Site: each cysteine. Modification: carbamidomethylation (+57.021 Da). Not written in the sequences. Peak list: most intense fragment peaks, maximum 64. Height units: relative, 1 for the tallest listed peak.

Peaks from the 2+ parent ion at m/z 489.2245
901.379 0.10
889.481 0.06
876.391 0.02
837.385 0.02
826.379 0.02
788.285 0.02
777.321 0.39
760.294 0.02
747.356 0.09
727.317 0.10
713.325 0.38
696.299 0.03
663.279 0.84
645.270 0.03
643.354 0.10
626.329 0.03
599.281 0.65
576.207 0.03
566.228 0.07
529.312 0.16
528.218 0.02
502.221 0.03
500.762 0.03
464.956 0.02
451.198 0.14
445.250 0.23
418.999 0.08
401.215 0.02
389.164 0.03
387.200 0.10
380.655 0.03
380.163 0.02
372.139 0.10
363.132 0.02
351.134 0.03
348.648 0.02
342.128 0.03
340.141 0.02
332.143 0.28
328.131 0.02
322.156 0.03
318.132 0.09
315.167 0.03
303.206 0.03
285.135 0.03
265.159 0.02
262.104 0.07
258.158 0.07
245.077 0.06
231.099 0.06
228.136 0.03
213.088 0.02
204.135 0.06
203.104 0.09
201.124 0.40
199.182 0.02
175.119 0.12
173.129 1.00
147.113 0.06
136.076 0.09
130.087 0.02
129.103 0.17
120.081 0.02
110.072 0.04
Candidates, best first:
1. SLNPDEM[Oxidation]R, very strong
Elemental formula: C38H64N12O16S | Bonds covered: 6 of 7 | Source protein: Importin subunit alpha-5 (KPNA1, P52294) | Residues: 18-25 | Organism: Homo sapiens | Precursor neutral mass: 976.434 Da
Identified fragments:
173.129 a2
175.119 y1
201.124 b2
213.088 internal PD
228.136 internal LN
245.077 internal DE
258.158 y2-CH4SO
315.167 b3
322.156 y2
332.143 y5 2+
342.128 internal PDE
380.163 y6-H2O 2+
380.655 y6-NH3 2+
387.200 y3-CH4SO
389.164 y6 2+
451.198 y3
566.228 y4
599.281 y5-CH4SO
645.270 y5-H2O
663.279 y5
713.325 y6-CH4SO
760.294 y6-NH3
777.321 y6

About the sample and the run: The sample originates from Homo sapiens. The enzyme used for digestion was trypsin. Fragmentation type: HCD.